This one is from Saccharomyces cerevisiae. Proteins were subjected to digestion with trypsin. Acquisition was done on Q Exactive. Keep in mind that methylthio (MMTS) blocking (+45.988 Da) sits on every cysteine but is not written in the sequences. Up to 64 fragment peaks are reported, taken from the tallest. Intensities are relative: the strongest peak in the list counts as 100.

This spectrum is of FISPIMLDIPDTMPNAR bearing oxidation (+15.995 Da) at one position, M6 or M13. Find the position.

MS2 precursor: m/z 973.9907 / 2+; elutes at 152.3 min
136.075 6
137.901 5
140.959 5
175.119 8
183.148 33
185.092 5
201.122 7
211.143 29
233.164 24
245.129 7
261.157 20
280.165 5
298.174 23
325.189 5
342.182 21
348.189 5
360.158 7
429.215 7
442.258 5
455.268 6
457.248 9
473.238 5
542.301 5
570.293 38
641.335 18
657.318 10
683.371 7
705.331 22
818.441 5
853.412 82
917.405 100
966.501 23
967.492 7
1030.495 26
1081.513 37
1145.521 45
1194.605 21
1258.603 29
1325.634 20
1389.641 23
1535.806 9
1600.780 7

Assigned site M13: FISPIMLDIPDTM[Oxidation]PNAR. M13 accounts for y8 at 917.405, y10 at 1145.521 and y11 at 1258.603, which M6 cannot do.

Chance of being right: 0.99
Matched peaks: 175.119 (y1), 233.164 (a2), 261.157 (b2), 280.165 (ISP-H2O internal), 298.174 (ISP internal), 342.182 (PIM internal), 348.189 (b3), 360.158 (MLD internal), 429.215 (SPIM internal), 455.268 (PIML internal), 457.248 (y4), 473.238 (IMLD internal), 570.293 (PIMLD internal), 641.335 (y6-CH4SO), 683.371 (PIMLDI internal), 705.331 (y6), 853.412 (y8-CH4SO), 917.405 (y8), 1030.495 (y9), 1081.513 (y10-CH4SO), 1145.521 (y10), 1194.605 (y11-CH4SO), 1258.603 (y11), 1389.641 (y12)